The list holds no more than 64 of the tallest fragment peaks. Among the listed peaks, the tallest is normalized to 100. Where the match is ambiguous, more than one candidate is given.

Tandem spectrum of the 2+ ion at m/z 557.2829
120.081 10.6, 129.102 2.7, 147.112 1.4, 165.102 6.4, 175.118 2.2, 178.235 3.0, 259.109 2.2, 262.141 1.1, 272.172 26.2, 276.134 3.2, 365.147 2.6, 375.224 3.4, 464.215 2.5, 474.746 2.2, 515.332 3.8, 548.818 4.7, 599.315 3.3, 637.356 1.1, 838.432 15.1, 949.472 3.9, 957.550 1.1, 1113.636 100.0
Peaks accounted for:
147.112 y1
262.141 y2
375.224 y3
637.356 y5
838.432 y7
276.134 b2
129.102 y1-H2O
949.472 y8-NH3
474.746 y8-H2O(2+)
259.109 b2-NH3
365.147 internal SNY
464.215 internal SNYV
120.081 immonium F
Hits:
1. FQSNYVLDK (prob. 0.99)
PTMs: none | Formula: C51H76N12O16 | Precursor mass error: +0.9 ppm | Intensity explained: 26% | Cleavages seen: 5 of 8 | Source protein: PiggyBac transposable element-derived protein 4-like isoform X1 (LOC113494136, A0A7E5VIF9) | Residues the ladder does not order: F1-Q2, S3-N4, Y5-V6

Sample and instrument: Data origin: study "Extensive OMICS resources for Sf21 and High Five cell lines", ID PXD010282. Species listed for the study: Spodoptera frugiperda and Trichoplusia ni. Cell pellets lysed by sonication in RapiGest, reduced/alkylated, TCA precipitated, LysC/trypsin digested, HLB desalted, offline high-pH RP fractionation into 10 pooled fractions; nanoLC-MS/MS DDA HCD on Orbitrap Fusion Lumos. Sample details: strain: High Five; material: cells; extract: tryptic peptides, high pH reversed-phase prefractionated; method: MaxQuant Andromeda peak list, HCD FTMS. The peptides result from digestion with trypsin. Note that fragments of known charge are reported as if singly charged.